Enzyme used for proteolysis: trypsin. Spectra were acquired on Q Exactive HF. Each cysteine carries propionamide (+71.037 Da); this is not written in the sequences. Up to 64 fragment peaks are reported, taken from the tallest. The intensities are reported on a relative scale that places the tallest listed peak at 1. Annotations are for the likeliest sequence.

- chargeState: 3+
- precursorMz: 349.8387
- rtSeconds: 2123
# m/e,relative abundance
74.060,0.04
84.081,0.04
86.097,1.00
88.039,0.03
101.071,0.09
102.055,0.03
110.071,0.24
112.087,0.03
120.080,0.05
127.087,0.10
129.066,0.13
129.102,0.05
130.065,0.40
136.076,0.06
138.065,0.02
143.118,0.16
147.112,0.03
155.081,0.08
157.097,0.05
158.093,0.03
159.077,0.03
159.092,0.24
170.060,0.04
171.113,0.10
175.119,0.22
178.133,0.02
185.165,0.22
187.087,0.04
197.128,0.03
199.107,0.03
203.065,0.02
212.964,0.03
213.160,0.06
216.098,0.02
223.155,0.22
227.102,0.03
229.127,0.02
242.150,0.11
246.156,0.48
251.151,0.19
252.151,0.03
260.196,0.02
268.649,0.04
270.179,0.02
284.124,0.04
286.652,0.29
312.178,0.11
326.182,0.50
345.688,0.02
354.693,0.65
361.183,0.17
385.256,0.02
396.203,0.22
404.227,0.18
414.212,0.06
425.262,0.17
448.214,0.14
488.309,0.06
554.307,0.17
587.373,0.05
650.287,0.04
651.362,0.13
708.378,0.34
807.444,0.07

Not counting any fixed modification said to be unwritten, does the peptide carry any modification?
None to report.

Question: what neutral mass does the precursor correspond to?
Computed: 1046.494 Da. Method: (m/z − 1.00728) × 3.

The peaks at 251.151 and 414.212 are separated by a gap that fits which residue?
For a gap of 163.061, the match is tyrosine (Y), with residue mass 163.063.

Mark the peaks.
y1 +R 175.119 | y2 +A 246.156 | y3 +D 361.183 | y4 +S 448.214 | b2 +HI 251.151 | b3 +Y 414.212 | y1-NH3 158.093 | y2-NH3 229.127 | y4-NH3++ 216.098 | b3-H2O 396.203 | a2 223.155 | imm. L/I 86.097 | imm. D 88.039 | imm. H 110.071 | imm. R-NH3 112.087 | imm. Y 136.076 | imm. W 159.092

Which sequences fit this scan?
HIYWSDAR [secure, 99%]
Likely also present: AGLVGPELHR, 3+, precursor 350.20. Ions: b2 129.066 | b3 242.150 | y2 312.178 | y3 425.262 | y4 554.307 | y5 651.362 | y6 708.378 | y7 807.444